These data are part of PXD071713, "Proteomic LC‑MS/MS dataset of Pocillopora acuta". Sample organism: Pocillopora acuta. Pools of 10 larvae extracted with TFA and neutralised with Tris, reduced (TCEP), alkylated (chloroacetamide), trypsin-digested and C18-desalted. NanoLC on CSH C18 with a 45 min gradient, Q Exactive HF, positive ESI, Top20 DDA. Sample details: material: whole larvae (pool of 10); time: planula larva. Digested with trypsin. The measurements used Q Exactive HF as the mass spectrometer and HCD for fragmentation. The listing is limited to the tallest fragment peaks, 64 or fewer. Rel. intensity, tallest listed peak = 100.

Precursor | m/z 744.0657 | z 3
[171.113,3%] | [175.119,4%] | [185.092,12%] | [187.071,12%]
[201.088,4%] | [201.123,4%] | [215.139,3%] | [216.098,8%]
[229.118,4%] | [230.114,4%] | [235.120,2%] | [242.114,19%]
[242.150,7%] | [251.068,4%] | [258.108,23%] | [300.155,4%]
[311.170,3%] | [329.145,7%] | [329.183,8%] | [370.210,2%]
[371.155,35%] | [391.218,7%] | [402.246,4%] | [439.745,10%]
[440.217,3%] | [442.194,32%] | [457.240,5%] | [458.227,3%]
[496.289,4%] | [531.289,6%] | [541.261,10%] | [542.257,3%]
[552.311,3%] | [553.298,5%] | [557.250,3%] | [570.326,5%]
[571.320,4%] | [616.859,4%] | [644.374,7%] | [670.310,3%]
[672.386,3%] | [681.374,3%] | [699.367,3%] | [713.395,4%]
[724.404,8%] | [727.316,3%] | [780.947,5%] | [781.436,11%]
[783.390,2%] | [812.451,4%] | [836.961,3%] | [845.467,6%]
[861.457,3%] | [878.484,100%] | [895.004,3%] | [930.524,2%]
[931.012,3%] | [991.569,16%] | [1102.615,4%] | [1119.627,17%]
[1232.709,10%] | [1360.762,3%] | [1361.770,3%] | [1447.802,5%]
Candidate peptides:
1) (+42.01)-AAGEAVELSQLQIPHLENLR: 99%
Elemental formula: C97H160N28O32 | Monoisotopic mass: 2229.1753 Da | Share of listed intensity explained: 88% | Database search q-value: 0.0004 | Order taken from the database: A1-A2, N18-L19
Fragment ions: 171.113 -> internal-AV | 175.119 -> y1 | 185.092 -> b2 | 187.071 -> internal-GE | 201.088 -> internal-EA | 201.123 -> internal-LS | 216.098 -> internal-SQ | 229.118 -> internal-VE | 235.120 -> internal-PH | 242.114 -> b3 | 242.150 -> internal-QL | 258.108 -> internal-AGE | 300.155 -> internal-EAV | 311.170 -> internal-LSQ-H2O | 329.145 -> internal-AGEA | 329.183 -> internal-LSQ | 370.210 -> internal-QLQ | 371.155 -> b4 | 391.218 -> y6(2+) | 402.246 -> y3 | 439.745 -> y7(2+) | 442.194 -> b5 | 457.240 -> internal-SQLQ | 458.227 -> internal-ELSQ | 496.289 -> y8(2+) | 531.289 -> y4 | 541.261 -> b6 | 616.859 -> y10(2+) | 644.374 -> y5 | 670.310 -> b7 | 724.404 -> y12(2+) | 780.947 -> y13(2+) | 781.436 -> y6 | 783.390 -> b8 | 836.961 -> y14-NH3(2+) | 845.467 -> y14(2+) | 861.457 -> y7-NH3 | 878.484 -> y7 | 895.004 -> y15(2+) | 930.524 -> y16(2+) | 991.569 -> y8 | 1119.627 -> y9 | 1232.709 -> y10 | 1360.762 -> y11 | 1361.770 -> y11 13C | 1447.802 -> y12